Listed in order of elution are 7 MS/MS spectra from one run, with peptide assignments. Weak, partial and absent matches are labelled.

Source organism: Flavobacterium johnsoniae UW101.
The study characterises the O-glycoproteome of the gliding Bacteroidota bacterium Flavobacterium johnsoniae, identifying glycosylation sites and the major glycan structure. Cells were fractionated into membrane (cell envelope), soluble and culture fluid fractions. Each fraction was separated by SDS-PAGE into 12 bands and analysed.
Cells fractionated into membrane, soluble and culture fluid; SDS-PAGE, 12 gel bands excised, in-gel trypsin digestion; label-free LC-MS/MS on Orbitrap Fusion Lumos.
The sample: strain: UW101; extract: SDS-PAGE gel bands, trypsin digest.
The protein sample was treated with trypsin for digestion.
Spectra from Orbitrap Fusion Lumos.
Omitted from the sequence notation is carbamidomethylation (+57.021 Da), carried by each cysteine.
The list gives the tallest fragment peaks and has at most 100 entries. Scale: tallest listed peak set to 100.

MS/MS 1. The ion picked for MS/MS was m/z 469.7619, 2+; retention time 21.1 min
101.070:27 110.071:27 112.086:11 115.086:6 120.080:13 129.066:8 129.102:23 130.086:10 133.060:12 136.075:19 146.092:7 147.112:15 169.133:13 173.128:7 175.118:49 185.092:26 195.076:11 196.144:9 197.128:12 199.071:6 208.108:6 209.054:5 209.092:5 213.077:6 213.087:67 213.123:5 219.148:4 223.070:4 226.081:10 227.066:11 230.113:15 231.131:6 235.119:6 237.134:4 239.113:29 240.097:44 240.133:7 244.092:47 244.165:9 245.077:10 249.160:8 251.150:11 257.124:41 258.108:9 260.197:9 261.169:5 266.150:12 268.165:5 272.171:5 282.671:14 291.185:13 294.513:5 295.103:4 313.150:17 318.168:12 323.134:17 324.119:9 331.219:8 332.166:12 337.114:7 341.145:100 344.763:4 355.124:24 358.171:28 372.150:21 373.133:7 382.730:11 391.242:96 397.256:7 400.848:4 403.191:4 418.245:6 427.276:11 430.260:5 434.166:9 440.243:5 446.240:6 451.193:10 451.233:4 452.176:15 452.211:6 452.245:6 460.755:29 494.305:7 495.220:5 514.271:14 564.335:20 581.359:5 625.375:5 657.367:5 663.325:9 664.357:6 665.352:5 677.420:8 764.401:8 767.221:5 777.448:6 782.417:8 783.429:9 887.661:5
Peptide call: unidentified
Precursor neutral mass: 937.509 Da

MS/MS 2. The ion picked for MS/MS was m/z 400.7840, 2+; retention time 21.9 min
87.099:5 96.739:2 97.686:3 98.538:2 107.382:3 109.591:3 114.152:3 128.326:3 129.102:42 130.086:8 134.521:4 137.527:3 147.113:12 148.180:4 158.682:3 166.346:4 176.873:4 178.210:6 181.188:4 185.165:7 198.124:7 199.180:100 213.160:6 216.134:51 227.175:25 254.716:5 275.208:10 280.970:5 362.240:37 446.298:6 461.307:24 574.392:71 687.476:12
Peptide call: LILVSKK
ID confidence: 0.98
Theoretical neutral mass: 799.5531 Da
Precursor mass error: +0.4 ppm
Cleavages seen: 6 of 6
From protein: Hypothetical lipoprotein (Fjoh_1698, A5FJ83)
Position in protein: 367-373
Precursor neutral mass: 799.553 Da
What each peak is: a_2 (199.180), y_5 (574.392), internal SK (216.134), y_1-H2O (129.102), y_3 (362.240), b_2 (227.175), y_4 (461.307), y_1 (147.113), y_6 (687.476), y_2 (275.208), y_1-NH3 (130.086), internal LV-CO (185.165), internal SK-H2O (198.124), internal LV (213.160)

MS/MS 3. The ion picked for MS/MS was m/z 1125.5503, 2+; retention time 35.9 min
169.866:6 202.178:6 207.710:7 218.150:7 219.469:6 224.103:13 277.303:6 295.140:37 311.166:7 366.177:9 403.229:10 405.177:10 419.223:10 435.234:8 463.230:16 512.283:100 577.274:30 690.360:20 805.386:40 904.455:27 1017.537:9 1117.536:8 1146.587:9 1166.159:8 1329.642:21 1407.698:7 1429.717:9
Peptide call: no reliable match
Precursor neutral mass: 2249.086 Da

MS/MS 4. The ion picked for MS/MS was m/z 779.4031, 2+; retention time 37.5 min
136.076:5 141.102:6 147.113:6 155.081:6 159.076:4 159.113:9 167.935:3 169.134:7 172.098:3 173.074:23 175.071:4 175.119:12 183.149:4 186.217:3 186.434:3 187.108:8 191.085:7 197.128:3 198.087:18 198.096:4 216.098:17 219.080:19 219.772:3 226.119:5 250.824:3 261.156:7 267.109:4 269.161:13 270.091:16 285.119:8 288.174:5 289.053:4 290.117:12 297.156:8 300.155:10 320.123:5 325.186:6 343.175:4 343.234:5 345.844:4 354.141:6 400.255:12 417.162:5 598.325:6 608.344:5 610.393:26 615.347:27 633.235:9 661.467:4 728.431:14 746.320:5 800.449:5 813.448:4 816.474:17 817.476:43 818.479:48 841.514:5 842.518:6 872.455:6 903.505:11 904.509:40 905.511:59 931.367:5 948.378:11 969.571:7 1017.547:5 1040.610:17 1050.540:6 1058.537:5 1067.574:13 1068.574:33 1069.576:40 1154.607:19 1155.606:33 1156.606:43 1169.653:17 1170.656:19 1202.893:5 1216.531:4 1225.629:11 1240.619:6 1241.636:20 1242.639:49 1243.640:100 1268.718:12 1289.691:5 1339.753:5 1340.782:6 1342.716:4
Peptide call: unidentified
Precursor neutral mass: 1556.792 Da

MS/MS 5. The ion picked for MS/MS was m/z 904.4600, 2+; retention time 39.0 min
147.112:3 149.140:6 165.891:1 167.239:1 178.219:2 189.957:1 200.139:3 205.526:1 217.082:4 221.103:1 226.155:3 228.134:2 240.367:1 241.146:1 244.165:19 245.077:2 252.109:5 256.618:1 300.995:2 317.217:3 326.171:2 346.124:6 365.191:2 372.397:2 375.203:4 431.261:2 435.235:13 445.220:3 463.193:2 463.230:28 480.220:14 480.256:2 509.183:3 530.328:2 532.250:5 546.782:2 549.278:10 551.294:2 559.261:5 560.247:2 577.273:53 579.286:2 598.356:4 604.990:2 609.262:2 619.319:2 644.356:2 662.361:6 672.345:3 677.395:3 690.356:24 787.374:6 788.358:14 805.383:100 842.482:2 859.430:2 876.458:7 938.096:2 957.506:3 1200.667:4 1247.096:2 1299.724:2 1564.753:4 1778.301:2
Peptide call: TDEYVDMLKAGIIDPK
ID confidence: 0.70
Precursor neutral mass: 1806.905 Da
What each peak is: y_2 (244.165), b_3 (346.124), b_14 (1564.753), y_11 (1200.667), b_2 (217.082), y_2-H2O (226.155), y_1 (147.112), b_4 (509.183), y_12 (1299.724)

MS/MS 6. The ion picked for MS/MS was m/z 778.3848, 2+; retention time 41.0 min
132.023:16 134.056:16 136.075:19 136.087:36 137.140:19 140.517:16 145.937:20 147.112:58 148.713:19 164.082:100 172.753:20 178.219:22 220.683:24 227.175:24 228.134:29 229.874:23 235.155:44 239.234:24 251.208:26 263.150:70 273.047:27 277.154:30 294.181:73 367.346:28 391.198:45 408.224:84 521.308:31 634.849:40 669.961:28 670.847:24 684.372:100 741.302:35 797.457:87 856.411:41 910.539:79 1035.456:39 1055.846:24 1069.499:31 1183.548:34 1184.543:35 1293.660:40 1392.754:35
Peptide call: no confident match
Precursor neutral mass: 1554.755 Da

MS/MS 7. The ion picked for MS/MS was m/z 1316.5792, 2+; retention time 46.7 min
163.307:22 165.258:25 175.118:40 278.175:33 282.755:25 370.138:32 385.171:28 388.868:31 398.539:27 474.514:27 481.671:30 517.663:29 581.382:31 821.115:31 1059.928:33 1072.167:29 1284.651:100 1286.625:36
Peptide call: no peptide assigned
Precursor neutral mass: 2631.144 Da